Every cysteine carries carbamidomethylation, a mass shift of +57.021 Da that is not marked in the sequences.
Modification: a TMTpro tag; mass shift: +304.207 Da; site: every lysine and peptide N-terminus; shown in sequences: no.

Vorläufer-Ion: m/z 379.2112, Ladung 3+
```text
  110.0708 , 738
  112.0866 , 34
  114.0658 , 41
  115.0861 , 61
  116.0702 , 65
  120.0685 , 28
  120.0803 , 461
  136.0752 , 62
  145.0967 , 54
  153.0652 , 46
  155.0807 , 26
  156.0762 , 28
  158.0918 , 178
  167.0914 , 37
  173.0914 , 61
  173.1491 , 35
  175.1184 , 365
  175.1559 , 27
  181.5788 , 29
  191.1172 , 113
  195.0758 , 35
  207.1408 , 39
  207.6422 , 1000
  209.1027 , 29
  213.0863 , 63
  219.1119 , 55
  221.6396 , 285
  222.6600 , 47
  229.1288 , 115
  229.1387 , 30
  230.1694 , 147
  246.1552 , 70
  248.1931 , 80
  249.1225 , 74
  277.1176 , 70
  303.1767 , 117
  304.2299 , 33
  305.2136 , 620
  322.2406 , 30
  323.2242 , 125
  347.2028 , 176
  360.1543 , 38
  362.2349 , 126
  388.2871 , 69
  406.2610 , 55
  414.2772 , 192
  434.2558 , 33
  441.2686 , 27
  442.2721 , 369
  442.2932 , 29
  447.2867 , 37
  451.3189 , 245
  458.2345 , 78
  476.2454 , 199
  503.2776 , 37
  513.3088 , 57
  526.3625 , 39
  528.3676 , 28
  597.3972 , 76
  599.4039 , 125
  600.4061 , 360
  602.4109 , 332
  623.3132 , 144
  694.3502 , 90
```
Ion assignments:
mz,ion
175.1184,y1 +R
246.1552,y2 +A
347.2028,y3 +T
476.2454,y4 +E
623.3132,y5 +F
694.3502,y6 +A
442.2721,b1 +H
221.6396,b1 2+
513.3088,b2 +A
158.0918,y1-NH3
229.1288,y2-NH3
458.2345,y4-H2O
414.2772,a1
145.0967,int TA-CO
155.0807,int TA-H2O
173.0914,int TA
191.1172,int AF-CO
219.1119,int AF
249.1225,int FE-CO
277.1176,int FE
110.0708,imm(H)
112.0866,imm(R-NH3)
120.0803,imm(F)
305.2136,tag ion
Interpretation: HAFETAR
Confidence: 99%
PTMs: only the fixed ones | Precursor error: +1.0 ppm | Explained intensity: 54% | Bonds covered: 6 of 6 | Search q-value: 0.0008 | Protein match: Serine/threonine-protein phosphatase 1 regulatory subunit 10 (Ppp1r10, Q80W00) | Residues: 442-448 | Residues whose order the peaks leave open: none

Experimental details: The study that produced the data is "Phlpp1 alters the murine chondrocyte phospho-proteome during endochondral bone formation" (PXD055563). Sample from Mus musculus. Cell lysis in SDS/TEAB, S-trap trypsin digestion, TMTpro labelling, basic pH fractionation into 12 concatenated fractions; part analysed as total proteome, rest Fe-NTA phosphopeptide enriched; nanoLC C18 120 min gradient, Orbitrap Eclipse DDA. The sample: material: chondrocytes; extract: total protein (unenriched); fraction: 11. Enzyme used for proteolysis: trypsin.